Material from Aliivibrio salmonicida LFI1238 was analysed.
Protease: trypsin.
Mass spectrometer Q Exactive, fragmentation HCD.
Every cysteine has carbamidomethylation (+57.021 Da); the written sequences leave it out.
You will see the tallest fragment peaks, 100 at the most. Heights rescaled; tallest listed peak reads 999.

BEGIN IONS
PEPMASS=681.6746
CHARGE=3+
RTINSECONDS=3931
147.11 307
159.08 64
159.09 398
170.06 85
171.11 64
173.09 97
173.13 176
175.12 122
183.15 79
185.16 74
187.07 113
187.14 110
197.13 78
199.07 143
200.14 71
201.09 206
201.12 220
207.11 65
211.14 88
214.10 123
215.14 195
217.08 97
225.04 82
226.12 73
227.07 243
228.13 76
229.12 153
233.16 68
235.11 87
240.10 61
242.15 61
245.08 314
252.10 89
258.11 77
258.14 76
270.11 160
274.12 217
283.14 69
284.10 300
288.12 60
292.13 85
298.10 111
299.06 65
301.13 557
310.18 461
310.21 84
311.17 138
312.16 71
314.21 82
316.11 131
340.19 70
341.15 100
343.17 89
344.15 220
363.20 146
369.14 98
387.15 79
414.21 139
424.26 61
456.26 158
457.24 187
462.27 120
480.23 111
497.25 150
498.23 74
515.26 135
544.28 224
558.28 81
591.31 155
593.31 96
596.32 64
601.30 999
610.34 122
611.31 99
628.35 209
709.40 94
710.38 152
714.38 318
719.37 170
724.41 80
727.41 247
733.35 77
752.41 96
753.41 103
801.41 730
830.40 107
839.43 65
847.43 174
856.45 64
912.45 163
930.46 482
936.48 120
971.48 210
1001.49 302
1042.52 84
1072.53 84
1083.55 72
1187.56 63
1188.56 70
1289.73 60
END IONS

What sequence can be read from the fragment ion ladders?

For precursor m/z 681.6746 and charge 3+: neutral mass 2042.002 Da.

y ions: C-terminus first, starting mass water plus a proton (19.018):
y1 147.11: +128.09 = K
y2 310.18: +163.07 = Y
y3 457.24: +147.06 = F
y4 544.28: +87.04 = S
y5 601.30: +57.02 = G
y6 714.38: +113.08 = L/I
y7 801.41: +87.03 = S
y8 930.46: +129.05 = E
y9 1001.49: +71.03 = A
y10 1072.53: +71.04 = A
y11 1187.56: +115.03 = D
Last y ion to MH+: 855.45 = an open gap

b series | from N-terminus | start H+ (1.007):
b2 301.13: +300.12 = a gap that fits H + Y, or N + W (order open)
b3 414.21: +113.08 = L/I
b4 515.26: +101.05 = T
b5 628.35: +113.09 = L/I
b6 727.41: +99.06 = V
b7 856.45: +129.04 = E
b8 971.48: +115.03 = D
b9 1042.52: +71.04 = A

Putting the steps together: (300.12 Da)LTLVEDAAESLGSFYK. This is not a full sequence. Read L as L or I.

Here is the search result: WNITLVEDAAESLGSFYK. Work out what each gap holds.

300.12: WN, 300.122 by calculation
Its calculated mass is 2042.000 Da, and the precursor gives 2042.002.

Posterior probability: 0.99
Assignments: 147.11 (y1), 310.18 (y2), 457.24 (y3), 544.28 (y4), 601.30 (y5), 714.38 (y6), 801.41 (y7), 930.46 (y8), 1001.49 (y9), 1072.53 (y10), 1187.56 (y11), 301.13 (b2), 414.21 (b3), 515.26 (b4), 628.35 (b5), 727.41 (b6), 856.45 (b7), 971.48 (b8), 1042.52 (b9), 912.45 (y8-18), 284.10 (b2-17), 497.25 (b4-18), 498.23 (b4-17), 610.34 (b5-18), 611.31 (b5-17), 709.40 (b6-18), 710.38 (b6-17), 839.43 (b7-17), 159.08 (internal DA-28), 171.11 (internal LG), 173.09 (internal AE-28), 173.13 (internal SL-28), 187.07 (internal DA), 187.14 (internal IT-28), 197.13 (internal IT-18), 199.07 (internal ES-18), 200.14 (internal NI-28), 201.09 (internal AE), 201.12 (internal SL), 207.11 (internal SF-28), 215.14 (internal IT), 217.08 (internal ES), 227.07 (internal ED-18), 228.13 (internal NI), 229.12 (internal VE), 235.11 (internal SF), 245.08 (internal ED), 258.11 (internal DAA), 258.14 (internal SLG), 270.11 (internal AES-18), 274.12 (internal GSF-18), 288.12 (internal AES), 292.13 (internal GSF), 298.10 (internal EDA-18), 314.21 (internal TLV), 316.11 (internal EDA), 344.15 (internal VED), 387.15 (internal EDAA), 159.09 (immonium W), 1188.56 (y11 M+1)